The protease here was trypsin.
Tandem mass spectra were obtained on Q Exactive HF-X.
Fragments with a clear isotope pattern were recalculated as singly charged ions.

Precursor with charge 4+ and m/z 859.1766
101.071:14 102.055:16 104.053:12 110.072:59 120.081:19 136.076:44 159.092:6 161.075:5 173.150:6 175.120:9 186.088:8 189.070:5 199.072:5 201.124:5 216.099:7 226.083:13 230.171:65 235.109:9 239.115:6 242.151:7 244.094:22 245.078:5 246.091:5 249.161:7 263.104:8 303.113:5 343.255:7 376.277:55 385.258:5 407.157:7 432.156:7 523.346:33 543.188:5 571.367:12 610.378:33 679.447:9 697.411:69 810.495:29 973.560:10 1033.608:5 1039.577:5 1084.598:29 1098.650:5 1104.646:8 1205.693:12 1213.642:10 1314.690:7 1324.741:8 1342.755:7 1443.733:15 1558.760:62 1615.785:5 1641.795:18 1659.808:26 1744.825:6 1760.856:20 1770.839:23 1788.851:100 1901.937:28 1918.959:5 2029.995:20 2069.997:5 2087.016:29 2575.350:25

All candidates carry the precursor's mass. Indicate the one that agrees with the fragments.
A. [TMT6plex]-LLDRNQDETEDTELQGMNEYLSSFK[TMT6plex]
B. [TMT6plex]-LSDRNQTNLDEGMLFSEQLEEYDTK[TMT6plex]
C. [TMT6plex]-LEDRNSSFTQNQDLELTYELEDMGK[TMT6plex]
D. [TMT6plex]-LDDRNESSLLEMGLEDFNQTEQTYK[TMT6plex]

Answer: A
Matched b and y ions by option: 18 for A, 3 for B, 2 for C and 3 for D.

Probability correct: 99%
Ions assigned: b13 = 1788.851 | y4 = 697.411 | whole tag = 230.171 | b11 = 1558.760 | y1 = 376.277 | imm Y = 136.076 | y3 = 610.378 | y2 = 523.346 | b7 = 1084.598 | b16 = 2087.016 | y5 = 810.495 | b14 = 1901.937 | b12 = 1659.808 | b13-H2O = 1770.839 | int. QD = 244.094 | b15 = 2029.995 | a13 = 1760.856 | imm F = 120.081 | b12-H2O = 1641.795 | imm E = 102.055 | b10 = 1443.733 | imm Q = 101.071 | imm M = 104.053 | b3 = 571.367 | y6 = 973.560 | b8 = 1213.642 | int. SF = 235.109 | int. QG = 186.088 | int. LQ = 242.151 | b1 = 343.255 | int. NEY = 407.157 | int. QD-CO = 216.099 | int. GMNE = 432.156 | b9 = 1314.690 | int. LS = 201.124 | b16-NH3 = 2069.997 | int. MN = 246.091 | int. DE = 245.078 | int. GMN = 303.113 | int. GM = 189.070 | int. GM-CO = 161.075